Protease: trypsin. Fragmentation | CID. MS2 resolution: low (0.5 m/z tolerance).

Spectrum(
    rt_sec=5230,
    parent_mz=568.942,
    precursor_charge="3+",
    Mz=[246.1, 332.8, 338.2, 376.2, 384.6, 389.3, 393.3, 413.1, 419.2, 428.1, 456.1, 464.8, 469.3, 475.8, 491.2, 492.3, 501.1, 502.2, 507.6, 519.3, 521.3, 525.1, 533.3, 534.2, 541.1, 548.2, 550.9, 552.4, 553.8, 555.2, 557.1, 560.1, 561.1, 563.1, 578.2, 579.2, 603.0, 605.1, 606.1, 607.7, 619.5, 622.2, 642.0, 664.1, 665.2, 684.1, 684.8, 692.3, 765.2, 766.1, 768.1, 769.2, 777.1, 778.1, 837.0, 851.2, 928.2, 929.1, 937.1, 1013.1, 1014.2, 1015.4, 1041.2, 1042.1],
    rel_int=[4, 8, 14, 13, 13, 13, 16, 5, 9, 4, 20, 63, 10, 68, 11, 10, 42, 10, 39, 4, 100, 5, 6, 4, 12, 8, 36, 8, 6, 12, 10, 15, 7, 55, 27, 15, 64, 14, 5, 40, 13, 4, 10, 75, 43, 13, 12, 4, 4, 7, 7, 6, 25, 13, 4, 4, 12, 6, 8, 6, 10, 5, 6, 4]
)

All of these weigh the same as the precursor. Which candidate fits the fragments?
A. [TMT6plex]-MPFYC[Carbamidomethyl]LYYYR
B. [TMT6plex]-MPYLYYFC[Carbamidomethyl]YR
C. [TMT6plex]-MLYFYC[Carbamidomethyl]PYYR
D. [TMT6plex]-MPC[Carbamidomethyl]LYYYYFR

A, sequence [TMT6plex]-MPFYC[Carbamidomethyl]LYYYR.

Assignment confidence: 0.99
Interpreted peaks:
338.2,y2
389.3,y5++
464.8,b5++
469.3,y6++
501.1,y3
502.2,y3 M+1
521.3,b6++
550.9,y7++
563.1,p-H2O+++
603.0,b7++
605.1,b3
606.1,b3 M+1
664.1,y4
684.1,b8++
768.1,b4
777.1,y5
778.1,y5 M+1
928.2,b5
929.1,b5 M+1
937.1,y6
1041.2,b6
1042.1,b6 M+1